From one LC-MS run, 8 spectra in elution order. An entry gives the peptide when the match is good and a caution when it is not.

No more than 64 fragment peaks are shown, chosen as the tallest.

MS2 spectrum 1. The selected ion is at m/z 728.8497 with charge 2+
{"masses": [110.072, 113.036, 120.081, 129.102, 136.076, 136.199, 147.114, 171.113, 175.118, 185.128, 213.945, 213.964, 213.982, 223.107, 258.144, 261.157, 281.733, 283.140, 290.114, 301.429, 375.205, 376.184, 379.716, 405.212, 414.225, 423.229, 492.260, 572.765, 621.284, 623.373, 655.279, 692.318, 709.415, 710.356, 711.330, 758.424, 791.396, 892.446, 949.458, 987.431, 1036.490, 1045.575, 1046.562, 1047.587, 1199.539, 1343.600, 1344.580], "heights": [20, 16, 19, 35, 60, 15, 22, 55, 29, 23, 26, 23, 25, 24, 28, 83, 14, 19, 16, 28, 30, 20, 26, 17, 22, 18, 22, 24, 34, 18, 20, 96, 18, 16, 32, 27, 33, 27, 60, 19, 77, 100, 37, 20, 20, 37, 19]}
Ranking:
1) IGSYSGTVASGTN[+0.9840]NK (90%)
2) IGSYSGTVASGTNN[+0.9840]K (5%)
What each peak is, assuming the first:
- y7, 692.318
- y2, 261.157
- y11, 1036.490
- y10, 949.458
- imm(Y), 136.076
- b2, 171.113
- y14, 1343.600
- y1-18, 129.102
- y6, 621.284
- y8, 791.396
- b3, 258.144
- y9, 892.446
- y1, 147.114
- y12, 1199.539
- y3, 376.184

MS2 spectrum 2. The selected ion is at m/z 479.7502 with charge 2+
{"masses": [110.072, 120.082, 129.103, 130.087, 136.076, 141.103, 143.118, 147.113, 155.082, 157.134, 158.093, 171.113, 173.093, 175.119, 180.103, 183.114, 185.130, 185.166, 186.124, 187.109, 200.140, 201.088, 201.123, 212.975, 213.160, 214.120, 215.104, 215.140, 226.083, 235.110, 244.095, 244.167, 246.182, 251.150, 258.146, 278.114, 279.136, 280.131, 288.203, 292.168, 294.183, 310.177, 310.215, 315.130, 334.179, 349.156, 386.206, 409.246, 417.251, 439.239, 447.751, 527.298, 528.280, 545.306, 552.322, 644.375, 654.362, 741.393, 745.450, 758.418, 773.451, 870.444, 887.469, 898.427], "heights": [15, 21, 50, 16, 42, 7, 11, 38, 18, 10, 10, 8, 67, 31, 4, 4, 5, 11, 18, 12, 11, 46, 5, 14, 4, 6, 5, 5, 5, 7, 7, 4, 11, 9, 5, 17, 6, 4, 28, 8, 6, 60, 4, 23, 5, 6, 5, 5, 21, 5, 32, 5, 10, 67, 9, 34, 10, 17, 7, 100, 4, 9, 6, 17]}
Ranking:
1) AENVQELR (99%)
What each peak is:
- y6, 758.418
- y4, 545.306
- a2, 173.093
- b2, 201.088
- y5, 644.375
- y1, 175.119
- y2, 288.203
- b3, 315.130
- y3, 417.251
- internal NV-28, 186.124
- y6-17, 741.393
- y4-17, 528.280
- y1-17, 158.093
- internal EN, 244.095
- internal NV, 214.120
- y7, 887.469
- y4-18, 527.298
- internal EN-18, 226.083

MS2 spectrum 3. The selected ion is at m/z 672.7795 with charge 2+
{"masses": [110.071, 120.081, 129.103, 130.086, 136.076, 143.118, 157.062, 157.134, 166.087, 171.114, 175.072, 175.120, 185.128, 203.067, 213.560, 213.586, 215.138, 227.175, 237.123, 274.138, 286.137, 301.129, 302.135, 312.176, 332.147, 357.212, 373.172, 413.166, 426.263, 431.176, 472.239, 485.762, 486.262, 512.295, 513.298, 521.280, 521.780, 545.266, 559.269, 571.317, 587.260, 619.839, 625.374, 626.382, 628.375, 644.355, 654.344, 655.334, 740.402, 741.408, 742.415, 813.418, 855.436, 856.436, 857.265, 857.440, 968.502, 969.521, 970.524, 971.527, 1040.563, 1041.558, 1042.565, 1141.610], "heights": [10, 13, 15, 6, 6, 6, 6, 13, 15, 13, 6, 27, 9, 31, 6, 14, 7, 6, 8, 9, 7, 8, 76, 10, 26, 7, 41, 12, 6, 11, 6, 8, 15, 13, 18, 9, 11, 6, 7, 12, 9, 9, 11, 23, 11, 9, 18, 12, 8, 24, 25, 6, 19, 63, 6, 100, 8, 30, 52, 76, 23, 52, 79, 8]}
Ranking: no confident match

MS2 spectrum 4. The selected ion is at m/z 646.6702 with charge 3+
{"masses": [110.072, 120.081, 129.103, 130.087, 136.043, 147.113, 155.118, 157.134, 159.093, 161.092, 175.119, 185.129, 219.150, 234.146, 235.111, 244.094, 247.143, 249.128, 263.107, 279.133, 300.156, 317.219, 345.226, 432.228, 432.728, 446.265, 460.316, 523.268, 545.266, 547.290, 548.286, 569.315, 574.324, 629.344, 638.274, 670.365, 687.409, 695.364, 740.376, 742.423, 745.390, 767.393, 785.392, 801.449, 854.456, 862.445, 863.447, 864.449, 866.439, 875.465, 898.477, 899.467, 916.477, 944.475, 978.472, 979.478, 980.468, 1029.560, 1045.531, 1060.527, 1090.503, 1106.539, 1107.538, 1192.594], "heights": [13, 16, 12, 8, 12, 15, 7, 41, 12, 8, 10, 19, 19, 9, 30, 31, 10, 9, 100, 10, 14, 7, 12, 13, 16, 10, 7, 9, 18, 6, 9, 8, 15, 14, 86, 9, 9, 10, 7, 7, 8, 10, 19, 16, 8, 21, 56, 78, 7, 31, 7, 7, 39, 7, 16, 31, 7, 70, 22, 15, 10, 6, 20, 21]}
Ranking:
1) STGANRPGIWIDTGIHSR (45%)
2) STGANRPGIWIDTGLHSR (45%)
What each peak is, assuming the first:
- y16^2, 875.465
- y7, 785.392
- imm(H), 110.072
- imm(W), 159.093
- y1, 175.119
- y6, 670.365
- b9, 854.456
- y5, 569.315
- a2, 161.092
- y8, 898.477

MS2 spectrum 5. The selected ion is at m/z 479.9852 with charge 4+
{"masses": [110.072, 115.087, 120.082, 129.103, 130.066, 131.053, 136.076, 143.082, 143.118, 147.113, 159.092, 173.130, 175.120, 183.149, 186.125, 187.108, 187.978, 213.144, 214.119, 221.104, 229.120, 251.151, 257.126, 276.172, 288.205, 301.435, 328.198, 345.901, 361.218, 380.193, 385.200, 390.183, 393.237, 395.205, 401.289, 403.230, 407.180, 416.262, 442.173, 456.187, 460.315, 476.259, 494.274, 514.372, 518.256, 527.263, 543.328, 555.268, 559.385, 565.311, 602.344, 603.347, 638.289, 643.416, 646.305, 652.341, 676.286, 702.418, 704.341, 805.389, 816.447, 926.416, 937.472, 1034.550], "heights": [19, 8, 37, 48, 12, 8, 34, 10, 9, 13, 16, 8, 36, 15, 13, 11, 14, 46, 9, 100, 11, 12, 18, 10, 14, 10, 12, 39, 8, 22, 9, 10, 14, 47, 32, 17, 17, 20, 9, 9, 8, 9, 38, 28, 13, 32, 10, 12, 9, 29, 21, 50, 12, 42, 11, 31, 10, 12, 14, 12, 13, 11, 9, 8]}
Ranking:
1) LHEFVNDEKTWDIDR (99%)
What each peak is:
- imm(F), 120.082
- y1, 175.120
- b4, 527.263
- b3, 380.193
- imm(H), 110.072
- y3, 403.230
- imm(W), 159.092
- y5, 704.341
- y4, 518.256
- y6, 805.389
- b2, 251.151
- y10^2, 646.305

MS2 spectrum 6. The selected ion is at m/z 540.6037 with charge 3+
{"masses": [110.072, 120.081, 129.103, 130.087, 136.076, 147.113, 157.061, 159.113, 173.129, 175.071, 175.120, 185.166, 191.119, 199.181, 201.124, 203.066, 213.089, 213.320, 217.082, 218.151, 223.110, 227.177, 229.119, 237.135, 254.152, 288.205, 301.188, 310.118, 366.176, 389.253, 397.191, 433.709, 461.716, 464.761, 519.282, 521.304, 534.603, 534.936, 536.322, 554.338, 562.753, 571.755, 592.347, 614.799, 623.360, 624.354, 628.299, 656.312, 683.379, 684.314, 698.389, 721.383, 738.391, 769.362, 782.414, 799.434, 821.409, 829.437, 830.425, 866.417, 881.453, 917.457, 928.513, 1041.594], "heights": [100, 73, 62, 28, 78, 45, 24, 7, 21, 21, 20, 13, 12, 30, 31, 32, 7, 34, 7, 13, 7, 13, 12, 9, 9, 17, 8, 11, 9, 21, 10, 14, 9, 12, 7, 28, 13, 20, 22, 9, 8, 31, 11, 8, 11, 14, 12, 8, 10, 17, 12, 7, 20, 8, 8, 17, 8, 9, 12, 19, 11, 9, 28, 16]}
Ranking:
1) H[+57.0215]DLNFHTYGLFAK (35%)
2) [+57.0215]-HDLNFHTYGLFAK (20%)
3) HD[+57.0215]LNFHTYGLFAK (20%)
What each peak is, assuming the first:
- imm(H), 110.072
- imm(Y), 136.076
- imm(F), 120.081
- y1-18, 129.103
- y1, 147.113
- y2-17, 201.124
- b9^2, 571.755
- y1-17, 130.087
- parent-17^3, 534.936
- b5, 684.314
- y7, 799.434
- parent-18^3, 534.603
- y2, 218.151
- internal DL, 229.119
- b10^2, 628.299
- y6, 698.389
- b2, 310.118
- b7^2, 461.716
- y7-17, 782.414
- b9-18^2, 562.753

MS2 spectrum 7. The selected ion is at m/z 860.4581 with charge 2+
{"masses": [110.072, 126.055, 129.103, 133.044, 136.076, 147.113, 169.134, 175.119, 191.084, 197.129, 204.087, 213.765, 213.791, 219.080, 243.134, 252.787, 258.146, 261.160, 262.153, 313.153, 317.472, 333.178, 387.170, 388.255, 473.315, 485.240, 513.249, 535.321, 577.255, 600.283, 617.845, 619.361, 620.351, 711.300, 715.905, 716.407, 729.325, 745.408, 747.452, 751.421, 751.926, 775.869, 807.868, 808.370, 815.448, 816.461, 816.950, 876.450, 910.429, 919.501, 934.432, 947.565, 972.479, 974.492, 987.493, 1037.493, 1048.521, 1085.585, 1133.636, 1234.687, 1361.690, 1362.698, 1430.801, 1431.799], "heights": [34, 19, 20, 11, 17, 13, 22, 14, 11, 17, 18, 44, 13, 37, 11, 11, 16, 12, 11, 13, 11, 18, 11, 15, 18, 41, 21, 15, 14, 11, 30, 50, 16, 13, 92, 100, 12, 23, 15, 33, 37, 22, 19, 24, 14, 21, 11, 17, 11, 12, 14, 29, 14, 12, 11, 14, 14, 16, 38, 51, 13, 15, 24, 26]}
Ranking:
1) SMAPVTGESIKPFISR (99%)
What each peak is:
- y13^2 13C, 716.407
- y13^2, 715.905
- y11, 1234.687
- y5, 619.361
- y10, 1133.636
- b2, 219.080
- y14^2 13C, 751.926
- y14^2, 751.421
- y11^2, 617.845
- y8, 947.565
- y13 13C, 1431.799
- y13, 1430.801
- internal VTG, 258.146
- y6, 747.452
- y1, 175.119
- y15^2, 816.950
- a2, 191.084
- y2, 262.153
- b4, 387.170

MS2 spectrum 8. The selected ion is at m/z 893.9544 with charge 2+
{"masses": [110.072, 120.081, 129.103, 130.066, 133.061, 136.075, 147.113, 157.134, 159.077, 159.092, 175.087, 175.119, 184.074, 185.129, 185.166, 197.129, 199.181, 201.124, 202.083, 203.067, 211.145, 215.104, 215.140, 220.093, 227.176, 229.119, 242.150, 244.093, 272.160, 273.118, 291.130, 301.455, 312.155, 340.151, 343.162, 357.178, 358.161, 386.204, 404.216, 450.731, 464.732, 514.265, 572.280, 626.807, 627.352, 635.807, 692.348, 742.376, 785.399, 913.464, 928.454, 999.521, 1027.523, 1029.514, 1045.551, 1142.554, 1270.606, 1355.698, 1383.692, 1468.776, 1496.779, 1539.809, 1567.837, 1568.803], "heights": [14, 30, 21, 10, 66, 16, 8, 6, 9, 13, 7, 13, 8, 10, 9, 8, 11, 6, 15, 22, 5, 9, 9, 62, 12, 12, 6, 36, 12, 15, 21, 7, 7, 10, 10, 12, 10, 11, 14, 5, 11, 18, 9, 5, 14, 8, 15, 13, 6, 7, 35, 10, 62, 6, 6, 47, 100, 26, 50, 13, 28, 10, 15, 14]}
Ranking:
1) [+27.9949]-VTELRDWVDQILASN (55%)
2) VT[+27.9949]ELRDWVDQILASN (20%)
What each peak is, assuming the first:
- b10, 1270.606
- y1, 133.061
- y2, 220.093
- b8, 1027.523
- b11, 1383.692
- b9, 1142.554
- internal DQ, 244.093
- b7, 928.454
- b12, 1496.779
- a11, 1355.698
- y2-17, 203.067
- y3, 291.130
- b8^2, 514.265
- y2-18, 202.083
- b11^2, 692.348
- y3-18, 273.118
- y4, 404.216
- b5, 627.352
- a12, 1468.776
- imm(W), 159.092
- b6, 742.376
- internal LAS, 272.160
- internal DQI, 357.178
- b2, 229.119
- internal IL, 227.176
- y4-18, 386.204
- b7^2, 464.732
- internal IL-28, 199.181
- internal LA, 185.129
- b3, 358.161
- internal VDQ, 343.162
- a8, 999.521
- b3-18, 340.151
- internal VD, 215.104
- internal AS, 159.077
- b10^2, 635.807
- a2, 201.124
- internal QI, 242.150
- internal LA-28, 157.134
- b10-18^2, 626.807

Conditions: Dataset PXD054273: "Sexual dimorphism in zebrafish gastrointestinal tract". The sample was sourced from Danio rerio. Experimental condition: material: gastrointestinal tract. Proteins were digested with trypsin. Setup: Q Exactive HF, HCD.